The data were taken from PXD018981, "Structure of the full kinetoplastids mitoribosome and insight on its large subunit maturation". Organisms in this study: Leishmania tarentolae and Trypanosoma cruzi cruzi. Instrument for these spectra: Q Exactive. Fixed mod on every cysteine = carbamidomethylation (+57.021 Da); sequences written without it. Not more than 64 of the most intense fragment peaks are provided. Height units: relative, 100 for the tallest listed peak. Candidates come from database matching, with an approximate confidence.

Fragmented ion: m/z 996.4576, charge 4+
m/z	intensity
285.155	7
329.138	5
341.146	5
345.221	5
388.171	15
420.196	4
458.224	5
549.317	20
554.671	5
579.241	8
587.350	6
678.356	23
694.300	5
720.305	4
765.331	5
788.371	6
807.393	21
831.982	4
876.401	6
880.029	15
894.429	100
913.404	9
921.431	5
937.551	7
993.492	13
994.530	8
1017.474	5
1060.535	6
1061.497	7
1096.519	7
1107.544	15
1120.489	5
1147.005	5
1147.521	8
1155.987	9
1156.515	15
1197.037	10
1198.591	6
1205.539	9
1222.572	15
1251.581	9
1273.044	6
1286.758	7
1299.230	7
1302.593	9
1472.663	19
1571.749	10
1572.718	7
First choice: none found
Neutral mass: 3981.801 Da